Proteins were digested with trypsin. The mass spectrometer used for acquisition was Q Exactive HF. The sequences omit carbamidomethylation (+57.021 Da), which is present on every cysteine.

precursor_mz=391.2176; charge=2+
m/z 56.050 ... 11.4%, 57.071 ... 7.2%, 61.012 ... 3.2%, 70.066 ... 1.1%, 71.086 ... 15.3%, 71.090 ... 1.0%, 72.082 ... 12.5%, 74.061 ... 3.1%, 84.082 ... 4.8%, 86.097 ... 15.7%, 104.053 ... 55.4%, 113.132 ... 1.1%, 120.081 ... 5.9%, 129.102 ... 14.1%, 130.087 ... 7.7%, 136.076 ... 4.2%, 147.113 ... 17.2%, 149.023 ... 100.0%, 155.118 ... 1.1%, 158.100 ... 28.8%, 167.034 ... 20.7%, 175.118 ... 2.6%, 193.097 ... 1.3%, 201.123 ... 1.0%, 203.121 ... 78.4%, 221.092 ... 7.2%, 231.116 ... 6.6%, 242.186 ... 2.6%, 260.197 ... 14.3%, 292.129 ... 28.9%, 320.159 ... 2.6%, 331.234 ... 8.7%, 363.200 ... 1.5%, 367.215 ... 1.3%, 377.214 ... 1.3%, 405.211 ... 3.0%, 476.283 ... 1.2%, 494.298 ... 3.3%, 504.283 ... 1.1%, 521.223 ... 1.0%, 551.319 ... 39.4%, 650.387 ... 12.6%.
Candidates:
- MVGYALK	almost certain
Modified residues: none | Error: +0.3 ppm | Share of listed intensity explained: 62% | Backbone bonds with an ion: 6 of 6 | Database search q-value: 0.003 | Neutral mass: 780.421 Da
Peak identities:
72.08 → imm V
84.08 → imm K-NH3
86.10 → imm L/I
104.05 → imm M
129.10 → y_1-H2O
130.09 → y_1-NH3
136.08 → imm Y
147.11 → y_1
193.10 → int GY-CO
203.12 → a_2
221.09 → int GY
231.12 → b_2
242.19 → y_2-H2O
260.20 → y_2
292.13 → int GYA
320.16 → int VGY
331.23 → y_3
405.21 → int GYAL
494.30 → y_4
551.32 → y_5
650.39 → y_6